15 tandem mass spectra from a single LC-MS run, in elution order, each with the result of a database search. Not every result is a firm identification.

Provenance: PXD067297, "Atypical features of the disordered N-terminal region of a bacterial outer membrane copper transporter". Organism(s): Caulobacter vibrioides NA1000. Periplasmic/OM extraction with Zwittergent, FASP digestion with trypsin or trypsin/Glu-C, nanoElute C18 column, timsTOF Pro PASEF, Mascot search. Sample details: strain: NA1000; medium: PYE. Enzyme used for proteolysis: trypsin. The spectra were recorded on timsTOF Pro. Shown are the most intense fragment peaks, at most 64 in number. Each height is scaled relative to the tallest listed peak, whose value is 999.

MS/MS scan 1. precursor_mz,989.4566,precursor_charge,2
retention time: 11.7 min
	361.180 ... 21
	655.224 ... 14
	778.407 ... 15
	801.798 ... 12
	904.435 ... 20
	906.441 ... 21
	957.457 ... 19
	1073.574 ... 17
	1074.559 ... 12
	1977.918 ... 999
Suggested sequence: AVADDTVSM[Oxidation]KDPQKDADR (prob. 0.60); alternatively something unlisted (prob. 0.40)
Annotation: 361.180 y3+; 1977.918 p+

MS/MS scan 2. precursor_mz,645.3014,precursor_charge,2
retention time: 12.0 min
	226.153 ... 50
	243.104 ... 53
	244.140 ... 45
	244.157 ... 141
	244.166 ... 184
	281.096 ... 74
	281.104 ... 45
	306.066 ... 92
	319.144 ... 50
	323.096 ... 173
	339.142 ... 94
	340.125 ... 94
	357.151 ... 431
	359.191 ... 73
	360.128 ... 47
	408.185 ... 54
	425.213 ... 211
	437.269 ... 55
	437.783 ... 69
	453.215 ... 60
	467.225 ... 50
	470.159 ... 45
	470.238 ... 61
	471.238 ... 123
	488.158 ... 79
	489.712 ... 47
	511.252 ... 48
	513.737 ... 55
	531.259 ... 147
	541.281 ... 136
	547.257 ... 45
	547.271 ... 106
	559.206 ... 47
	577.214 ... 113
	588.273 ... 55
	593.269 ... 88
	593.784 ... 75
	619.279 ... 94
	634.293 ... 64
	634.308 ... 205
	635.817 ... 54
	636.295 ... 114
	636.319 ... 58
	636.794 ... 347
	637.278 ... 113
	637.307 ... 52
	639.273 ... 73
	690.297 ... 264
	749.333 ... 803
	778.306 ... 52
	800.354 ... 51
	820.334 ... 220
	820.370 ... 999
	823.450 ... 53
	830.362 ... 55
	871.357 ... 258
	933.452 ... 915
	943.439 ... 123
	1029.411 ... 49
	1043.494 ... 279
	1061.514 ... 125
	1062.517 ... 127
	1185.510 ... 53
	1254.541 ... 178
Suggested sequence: NNQLADSSTDPK (prob. 0.99)
Modified residues: none
Error: -1.0 ppm
Annotation: 244.166 y2+; 359.191 y3+; 547.271 y5+; 634.308 y6+; 749.333 y7+; 820.370 y8+; 933.452 y9+; 467.225 y9++; 1061.514 y10+; 531.259 y10++; 588.273 y11++; 357.151 b3+; 470.238 b4+; 541.281 b5+; 830.362 b8+; 226.153 y2-H2O+; 1043.494 y10-H2O+; 339.142 b3-H2O+; 340.125 b3-NH3+; 453.215 b4-NH3+; 639.273 b6-NH3+; 1029.411 b10-NH3+; 636.295 p-H2O++; 636.794 p-NH3++; 1062.517 y10+ iso1

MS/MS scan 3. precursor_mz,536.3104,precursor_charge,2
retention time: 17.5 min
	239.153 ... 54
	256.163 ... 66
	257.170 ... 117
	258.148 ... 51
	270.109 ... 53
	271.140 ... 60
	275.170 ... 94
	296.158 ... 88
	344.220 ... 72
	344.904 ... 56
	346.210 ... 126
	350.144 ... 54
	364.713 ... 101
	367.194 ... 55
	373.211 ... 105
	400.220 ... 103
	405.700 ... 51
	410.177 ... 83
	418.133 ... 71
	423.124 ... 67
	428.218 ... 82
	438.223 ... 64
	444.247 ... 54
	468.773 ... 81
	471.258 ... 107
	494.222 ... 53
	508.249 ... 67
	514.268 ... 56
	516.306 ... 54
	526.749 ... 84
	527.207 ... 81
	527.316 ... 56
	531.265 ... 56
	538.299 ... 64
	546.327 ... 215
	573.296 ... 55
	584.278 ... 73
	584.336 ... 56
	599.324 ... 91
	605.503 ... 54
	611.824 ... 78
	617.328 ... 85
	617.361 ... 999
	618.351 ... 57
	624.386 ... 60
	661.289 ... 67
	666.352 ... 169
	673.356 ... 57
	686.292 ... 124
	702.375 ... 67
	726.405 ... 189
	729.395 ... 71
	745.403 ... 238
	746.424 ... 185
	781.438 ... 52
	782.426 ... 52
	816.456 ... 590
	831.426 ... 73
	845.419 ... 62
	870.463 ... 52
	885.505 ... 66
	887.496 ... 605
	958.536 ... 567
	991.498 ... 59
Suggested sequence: IAAAQASLAQK (prob. 0.99)
Modified residues: none
Error: -2.0 ppm
Annotation: 275.170 y2+; 346.210 y3+; 546.327 y5+; 617.361 y6+; 373.211 y7++; 816.456 y8+; 887.496 y9+; 444.247 y9++; 958.536 y10+; 256.163 b3+; 726.405 b8+; 258.148 y2-NH3+; 400.220 y8-NH3++; 870.463 y9-NH3+; 471.258 y10-NH3++; 527.316 p-H2O++; 271.140 int AAQ

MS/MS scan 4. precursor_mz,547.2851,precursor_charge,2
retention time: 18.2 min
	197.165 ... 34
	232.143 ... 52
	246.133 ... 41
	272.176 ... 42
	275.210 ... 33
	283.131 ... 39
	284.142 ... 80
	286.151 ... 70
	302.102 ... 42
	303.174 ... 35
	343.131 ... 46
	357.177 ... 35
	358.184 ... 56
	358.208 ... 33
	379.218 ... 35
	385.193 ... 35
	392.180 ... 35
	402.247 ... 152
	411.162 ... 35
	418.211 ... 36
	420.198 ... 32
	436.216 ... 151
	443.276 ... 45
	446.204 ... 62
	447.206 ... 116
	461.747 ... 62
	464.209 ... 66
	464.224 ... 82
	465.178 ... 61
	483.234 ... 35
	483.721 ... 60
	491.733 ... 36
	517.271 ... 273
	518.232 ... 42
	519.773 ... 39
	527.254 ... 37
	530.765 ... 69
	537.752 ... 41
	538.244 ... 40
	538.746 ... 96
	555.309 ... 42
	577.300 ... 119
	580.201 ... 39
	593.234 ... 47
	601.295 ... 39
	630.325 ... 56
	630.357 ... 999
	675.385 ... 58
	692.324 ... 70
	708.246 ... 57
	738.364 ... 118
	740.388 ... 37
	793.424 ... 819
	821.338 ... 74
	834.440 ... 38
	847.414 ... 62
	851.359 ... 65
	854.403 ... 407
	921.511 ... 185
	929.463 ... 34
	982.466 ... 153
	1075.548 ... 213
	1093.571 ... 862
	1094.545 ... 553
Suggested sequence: GDKYIDVAGR (prob. 0.99)
Modified residues: none
Error: -0.7 ppm
Annotation: 232.143 y2+; 303.174 y3+; 402.247 y4+; 517.271 y5+; 630.357 y6+; 793.424 y7+; 921.511 y8+; 464.209 b4+; 577.300 b5+; 692.324 b6+; 286.151 y3-NH3+; 446.204 b4-H2O+; 436.216 a4+; 392.180 int YID

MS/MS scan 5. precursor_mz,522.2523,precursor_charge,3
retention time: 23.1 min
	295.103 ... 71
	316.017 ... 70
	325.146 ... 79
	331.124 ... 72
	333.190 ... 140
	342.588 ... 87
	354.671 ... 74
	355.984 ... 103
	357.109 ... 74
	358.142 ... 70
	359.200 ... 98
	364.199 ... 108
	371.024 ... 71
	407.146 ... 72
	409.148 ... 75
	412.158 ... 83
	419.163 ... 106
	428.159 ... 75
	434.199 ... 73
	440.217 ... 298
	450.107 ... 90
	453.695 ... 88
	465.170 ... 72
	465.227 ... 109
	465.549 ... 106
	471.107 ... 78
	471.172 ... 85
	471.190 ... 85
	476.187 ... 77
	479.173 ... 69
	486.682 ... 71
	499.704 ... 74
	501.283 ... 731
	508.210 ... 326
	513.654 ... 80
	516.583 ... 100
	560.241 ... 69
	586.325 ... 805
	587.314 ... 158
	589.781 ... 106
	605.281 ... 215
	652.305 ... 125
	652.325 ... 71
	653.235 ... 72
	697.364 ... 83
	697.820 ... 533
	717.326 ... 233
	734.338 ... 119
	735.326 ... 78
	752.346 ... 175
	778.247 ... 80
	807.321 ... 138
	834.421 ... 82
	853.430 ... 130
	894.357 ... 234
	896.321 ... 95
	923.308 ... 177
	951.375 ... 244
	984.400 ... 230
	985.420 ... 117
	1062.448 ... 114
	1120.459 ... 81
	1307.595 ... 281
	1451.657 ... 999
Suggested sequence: LGSEGDYARDPAWK (prob. 0.90)
Modified residues: none
Error: +2.1 ppm
Annotation: 333.190 y2+; 501.283 y4+; 589.781 y10++; 1307.595 y11+; 697.820 y12++; 465.549 y12+++; 1451.657 y13+; 717.326 y13-H2O++; 516.583 p-NH3+++; 331.124 int GSEG

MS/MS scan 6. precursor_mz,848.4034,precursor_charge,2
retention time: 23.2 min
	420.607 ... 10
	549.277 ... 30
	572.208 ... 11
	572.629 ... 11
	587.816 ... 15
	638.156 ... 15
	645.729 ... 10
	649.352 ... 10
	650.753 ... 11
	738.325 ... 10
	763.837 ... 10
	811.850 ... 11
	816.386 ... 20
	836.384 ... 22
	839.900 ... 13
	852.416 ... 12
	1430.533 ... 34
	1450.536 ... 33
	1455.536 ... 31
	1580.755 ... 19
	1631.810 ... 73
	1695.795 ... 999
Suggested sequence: DGYGEPIKTADGGIM[Oxidation]R (prob. 0.90)
Modified residues: oxidation on M15
Error: -0.7 ppm
Annotation: 549.277 y5+; 836.384 y8+; 587.816 y11++; 1580.755 y15+; 839.900 p-NH3++; 1695.795 p+

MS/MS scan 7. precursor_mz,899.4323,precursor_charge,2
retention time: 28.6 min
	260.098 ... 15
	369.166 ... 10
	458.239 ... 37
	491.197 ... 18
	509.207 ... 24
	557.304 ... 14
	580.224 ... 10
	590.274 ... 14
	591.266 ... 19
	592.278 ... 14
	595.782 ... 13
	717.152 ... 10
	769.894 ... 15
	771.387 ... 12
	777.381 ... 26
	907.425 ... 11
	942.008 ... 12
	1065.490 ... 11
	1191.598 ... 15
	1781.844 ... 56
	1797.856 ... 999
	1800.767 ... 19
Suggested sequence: MEFTVNNGKGYVPADR (prob. 0.90)
Modified residues: none
Error: -0.8 ppm
Annotation: 458.239 y4+; 557.304 y5+; 777.381 y7+; 509.207 b4+; 491.197 b4-H2O+; 590.274 b5-H2O+; 1797.856 p+

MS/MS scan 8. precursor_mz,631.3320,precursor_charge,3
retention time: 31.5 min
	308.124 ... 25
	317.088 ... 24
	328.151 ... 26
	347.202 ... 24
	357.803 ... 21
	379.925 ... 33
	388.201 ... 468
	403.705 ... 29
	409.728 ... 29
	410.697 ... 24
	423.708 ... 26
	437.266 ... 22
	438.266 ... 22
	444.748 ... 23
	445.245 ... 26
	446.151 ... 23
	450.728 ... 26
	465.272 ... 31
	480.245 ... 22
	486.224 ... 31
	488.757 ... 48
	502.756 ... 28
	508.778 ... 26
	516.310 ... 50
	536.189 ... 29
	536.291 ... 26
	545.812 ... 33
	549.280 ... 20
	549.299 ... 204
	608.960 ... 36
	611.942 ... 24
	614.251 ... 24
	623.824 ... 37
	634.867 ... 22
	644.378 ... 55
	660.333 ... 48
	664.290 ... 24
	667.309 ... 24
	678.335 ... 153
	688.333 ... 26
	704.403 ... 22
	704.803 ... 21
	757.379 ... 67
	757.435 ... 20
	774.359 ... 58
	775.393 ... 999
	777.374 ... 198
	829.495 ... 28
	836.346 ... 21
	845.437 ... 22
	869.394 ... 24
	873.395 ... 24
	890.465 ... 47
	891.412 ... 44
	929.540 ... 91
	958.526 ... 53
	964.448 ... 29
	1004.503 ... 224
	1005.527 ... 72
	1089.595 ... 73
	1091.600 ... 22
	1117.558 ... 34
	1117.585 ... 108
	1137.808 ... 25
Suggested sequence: LKAYDDAIGGLPETTATR (prob. 0.90)
Modified residues: none
Error: +2.9 ppm
Annotation: 347.202 y3+; 549.299 y5+; 678.335 y6+; 775.393 y7+; 388.201 y7++; 444.748 y8++; 777.374 b7+; 890.465 b8+; 1004.503 b10+; 502.756 b10++; 1117.585 b11+; 660.333 y6-H2O+; 757.379 y7-H2O+; 688.333 b6-H2O+; 1089.595 a11+; 328.151 int PET; 445.245 y8++ iso1

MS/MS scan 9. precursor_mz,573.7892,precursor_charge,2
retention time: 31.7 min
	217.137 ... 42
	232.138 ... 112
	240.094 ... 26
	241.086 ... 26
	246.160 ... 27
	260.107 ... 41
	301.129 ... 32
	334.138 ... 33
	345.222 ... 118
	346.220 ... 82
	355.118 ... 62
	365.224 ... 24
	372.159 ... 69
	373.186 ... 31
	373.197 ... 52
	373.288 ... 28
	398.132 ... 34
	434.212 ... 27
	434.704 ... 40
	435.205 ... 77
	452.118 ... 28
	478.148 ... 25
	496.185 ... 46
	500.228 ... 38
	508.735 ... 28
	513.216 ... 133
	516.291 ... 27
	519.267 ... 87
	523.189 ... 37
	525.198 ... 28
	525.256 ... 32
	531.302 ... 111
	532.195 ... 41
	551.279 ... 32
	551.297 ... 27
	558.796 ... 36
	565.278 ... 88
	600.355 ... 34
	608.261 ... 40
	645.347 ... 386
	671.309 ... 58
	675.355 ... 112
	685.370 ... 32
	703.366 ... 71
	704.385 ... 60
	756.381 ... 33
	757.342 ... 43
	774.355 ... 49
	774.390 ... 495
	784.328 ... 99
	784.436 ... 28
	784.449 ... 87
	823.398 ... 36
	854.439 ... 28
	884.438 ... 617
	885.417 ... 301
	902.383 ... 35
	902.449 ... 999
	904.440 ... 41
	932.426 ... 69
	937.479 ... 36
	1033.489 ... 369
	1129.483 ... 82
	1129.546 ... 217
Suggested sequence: LMQENWIGR (prob. 0.99)
Modified residues: none
Error: -1.1 ppm
Annotation: 232.138 y2+; 345.222 y3+; 531.302 y4+; 645.347 y5+; 774.390 y6+; 902.449 y7+; 1033.489 y8+; 373.186 b3+; 756.381 y6-H2O+; 884.438 y7-H2O+; 885.417 y7-NH3+; 508.735 y8-NH3++; 217.137 a2+; 565.278 p-NH3++; 260.107 int MQ; 301.129 int NW

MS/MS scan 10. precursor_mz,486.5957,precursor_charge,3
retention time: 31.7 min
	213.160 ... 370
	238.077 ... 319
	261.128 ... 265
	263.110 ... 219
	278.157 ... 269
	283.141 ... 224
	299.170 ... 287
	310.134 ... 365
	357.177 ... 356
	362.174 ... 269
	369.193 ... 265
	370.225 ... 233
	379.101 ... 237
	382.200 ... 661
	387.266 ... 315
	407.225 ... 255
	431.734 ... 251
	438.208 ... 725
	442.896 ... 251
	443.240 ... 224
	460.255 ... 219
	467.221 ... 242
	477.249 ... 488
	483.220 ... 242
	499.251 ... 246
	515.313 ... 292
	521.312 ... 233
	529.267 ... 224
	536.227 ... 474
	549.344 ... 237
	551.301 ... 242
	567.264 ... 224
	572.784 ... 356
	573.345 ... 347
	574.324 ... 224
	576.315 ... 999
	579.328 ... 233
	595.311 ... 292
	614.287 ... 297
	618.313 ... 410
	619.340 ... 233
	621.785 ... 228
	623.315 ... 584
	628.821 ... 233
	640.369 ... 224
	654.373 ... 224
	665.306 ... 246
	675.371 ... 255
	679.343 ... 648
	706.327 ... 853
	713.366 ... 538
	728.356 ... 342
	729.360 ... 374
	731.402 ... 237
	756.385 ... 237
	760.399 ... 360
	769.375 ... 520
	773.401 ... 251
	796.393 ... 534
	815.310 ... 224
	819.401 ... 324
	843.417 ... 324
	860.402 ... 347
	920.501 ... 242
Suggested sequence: LVTPEVIAVHENH (prob. 0.90)
Modified residues: none
Error: -1.5 ppm
Annotation: 536.227 y4+; 706.327 y6+; 819.401 y7+; 572.784 y10++; 623.315 y11++; 213.160 b2+; 521.312 b10-H2O++

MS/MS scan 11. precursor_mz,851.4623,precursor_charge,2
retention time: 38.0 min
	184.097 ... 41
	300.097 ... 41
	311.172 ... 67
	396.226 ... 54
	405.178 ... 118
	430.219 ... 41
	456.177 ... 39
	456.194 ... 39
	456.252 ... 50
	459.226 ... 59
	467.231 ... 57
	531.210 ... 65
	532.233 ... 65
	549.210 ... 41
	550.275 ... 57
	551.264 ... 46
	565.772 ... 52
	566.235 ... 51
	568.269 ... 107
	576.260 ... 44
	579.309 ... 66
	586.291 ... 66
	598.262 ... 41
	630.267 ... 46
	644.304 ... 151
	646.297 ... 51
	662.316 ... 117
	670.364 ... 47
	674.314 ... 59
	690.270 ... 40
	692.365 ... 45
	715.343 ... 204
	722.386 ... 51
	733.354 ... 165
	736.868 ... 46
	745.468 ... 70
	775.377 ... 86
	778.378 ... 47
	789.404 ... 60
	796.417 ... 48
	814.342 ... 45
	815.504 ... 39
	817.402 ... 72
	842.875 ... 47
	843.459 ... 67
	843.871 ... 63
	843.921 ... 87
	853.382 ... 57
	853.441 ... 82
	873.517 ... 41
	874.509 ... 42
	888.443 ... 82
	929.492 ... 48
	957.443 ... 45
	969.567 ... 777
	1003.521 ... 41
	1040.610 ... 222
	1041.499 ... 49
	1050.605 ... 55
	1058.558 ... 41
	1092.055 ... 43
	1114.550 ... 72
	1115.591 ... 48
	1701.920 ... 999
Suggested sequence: FGEAGSLAPGAAVTVAGVK (prob. 0.60); alternatively something unlisted (prob. 0.40)
Annotation: 815.504 y9+; 969.567 y11+; 1040.610 y12+; 405.178 b4+; 662.316 b7+; 733.354 b8+; 644.304 b7-H2O+; 715.343 b8-H2O+; 1701.920 p+; 396.226 int PGAAV

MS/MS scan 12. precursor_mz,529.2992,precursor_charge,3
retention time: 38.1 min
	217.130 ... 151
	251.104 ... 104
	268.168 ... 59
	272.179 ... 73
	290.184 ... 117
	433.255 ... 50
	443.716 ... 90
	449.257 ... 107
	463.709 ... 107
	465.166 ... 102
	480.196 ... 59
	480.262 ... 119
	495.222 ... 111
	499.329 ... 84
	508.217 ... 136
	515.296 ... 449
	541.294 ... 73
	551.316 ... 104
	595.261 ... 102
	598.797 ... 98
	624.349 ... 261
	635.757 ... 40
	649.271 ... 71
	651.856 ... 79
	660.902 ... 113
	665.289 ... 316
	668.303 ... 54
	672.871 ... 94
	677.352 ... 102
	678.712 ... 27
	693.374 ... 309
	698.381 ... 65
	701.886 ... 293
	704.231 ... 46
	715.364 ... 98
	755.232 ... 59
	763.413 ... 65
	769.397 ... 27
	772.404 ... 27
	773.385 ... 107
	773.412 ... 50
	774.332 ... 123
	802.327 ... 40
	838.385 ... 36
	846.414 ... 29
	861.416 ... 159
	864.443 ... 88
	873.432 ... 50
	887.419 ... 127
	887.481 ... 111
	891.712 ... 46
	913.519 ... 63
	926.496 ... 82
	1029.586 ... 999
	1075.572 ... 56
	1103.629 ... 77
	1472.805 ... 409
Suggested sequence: IAGPFAPVYEPLRR (prob. 0.90)
Modified residues: none
Error: -1.2 ppm
Annotation: 1029.586 y8+; 515.296 y8++; 624.349 y10++; 672.871 y11++; 1472.805 y13+; 268.168 int APV

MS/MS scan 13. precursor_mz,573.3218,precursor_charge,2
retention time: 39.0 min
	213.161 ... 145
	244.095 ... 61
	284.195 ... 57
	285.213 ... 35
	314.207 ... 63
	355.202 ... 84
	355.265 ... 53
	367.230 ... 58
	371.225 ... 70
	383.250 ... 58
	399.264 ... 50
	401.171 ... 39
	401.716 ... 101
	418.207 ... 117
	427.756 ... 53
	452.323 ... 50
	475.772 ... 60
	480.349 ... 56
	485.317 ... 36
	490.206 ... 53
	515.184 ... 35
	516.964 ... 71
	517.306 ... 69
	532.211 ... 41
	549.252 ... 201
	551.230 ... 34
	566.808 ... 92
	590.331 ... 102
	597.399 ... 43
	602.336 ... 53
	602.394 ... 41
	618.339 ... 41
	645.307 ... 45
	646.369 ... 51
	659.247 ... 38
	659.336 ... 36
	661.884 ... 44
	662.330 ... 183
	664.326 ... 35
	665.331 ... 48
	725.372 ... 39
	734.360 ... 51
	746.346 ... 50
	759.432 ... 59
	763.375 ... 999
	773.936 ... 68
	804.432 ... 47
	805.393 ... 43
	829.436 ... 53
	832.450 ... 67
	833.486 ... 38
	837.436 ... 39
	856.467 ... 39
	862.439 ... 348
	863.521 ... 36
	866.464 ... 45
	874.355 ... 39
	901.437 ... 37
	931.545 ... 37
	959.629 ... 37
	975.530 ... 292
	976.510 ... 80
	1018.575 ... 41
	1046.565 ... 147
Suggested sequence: VALVTLMNER (prob. 0.99)
Modified residues: none
Error: +1.4 ppm
Annotation: 418.207 y3+; 549.252 y4+; 662.330 y5+; 763.375 y6+; 862.439 y7+; 975.530 y8+; 1046.565 y9+; 284.195 b3+; 597.399 b6+; 401.171 y3-NH3+; 532.211 y4-NH3+; 645.307 y5-NH3+; 746.346 y6-NH3+; 213.161 int LV; 244.095 int NE; 314.207 int LVT

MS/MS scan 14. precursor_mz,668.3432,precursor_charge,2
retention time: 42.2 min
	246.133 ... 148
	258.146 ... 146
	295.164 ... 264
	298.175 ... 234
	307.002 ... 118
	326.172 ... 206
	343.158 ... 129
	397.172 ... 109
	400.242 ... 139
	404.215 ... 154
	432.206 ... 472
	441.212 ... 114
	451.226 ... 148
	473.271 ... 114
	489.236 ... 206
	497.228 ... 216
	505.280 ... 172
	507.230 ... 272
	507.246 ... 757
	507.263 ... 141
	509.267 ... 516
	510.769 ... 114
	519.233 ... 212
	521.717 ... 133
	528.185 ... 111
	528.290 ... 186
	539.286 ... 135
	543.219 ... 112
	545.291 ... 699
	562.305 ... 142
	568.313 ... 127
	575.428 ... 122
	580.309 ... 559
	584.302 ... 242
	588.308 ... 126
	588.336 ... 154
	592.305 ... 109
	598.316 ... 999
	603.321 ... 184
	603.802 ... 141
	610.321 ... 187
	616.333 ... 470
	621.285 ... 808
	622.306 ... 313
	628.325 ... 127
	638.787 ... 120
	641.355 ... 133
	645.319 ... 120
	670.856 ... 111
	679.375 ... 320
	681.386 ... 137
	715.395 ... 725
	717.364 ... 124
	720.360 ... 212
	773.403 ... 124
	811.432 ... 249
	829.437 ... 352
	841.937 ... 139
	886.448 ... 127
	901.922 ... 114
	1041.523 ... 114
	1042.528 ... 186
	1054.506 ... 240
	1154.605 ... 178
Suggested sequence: STTAALAVNPDLY (prob. 0.99)
Modified residues: none
Error: +0.0 ppm
Annotation: 295.164 y2+; 507.246 y4+; 621.285 y5+; 720.360 y6+; 432.206 b5+; 545.291 b6+; 616.333 b7+; 715.395 b8+; 829.437 b9+; 1041.523 b11+; 1154.605 b12+; 489.236 y4-H2O+; 343.158 b4-H2O+; 598.316 b7-H2O+; 811.432 b9-H2O+; 404.215 a5+; 588.336 a7+; 326.172 int PDL

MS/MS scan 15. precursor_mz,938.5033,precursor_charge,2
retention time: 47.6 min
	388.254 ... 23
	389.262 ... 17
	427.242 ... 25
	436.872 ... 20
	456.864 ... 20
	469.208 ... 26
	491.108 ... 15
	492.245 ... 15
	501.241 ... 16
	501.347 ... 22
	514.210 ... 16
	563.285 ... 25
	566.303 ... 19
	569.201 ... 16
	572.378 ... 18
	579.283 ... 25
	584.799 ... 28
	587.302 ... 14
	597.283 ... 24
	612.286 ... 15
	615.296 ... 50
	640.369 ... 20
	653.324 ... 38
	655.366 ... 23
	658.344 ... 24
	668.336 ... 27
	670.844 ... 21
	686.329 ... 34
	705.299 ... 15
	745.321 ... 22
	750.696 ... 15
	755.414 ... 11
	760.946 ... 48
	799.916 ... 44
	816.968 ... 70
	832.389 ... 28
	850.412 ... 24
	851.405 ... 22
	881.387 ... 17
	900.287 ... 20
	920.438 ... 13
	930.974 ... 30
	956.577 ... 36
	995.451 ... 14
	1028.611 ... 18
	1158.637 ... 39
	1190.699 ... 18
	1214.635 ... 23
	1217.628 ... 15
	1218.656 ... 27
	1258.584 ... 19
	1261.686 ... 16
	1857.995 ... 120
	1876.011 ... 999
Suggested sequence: EDIKEAYAGDIVALAGLK (prob. 0.90)
Modified residues: none
Error: -3.7 ppm
Annotation: 388.254 y4+; 501.347 y5+; 572.378 y6+; 956.577 y10+; 1190.699 y12+; 615.296 b5+; 686.329 b6+; 920.438 b8+; 597.283 b5-H2O+; 668.336 b6-H2O+; 799.916 b16-H2O++; 587.302 a5+; 658.344 a6+; 1876.011 p+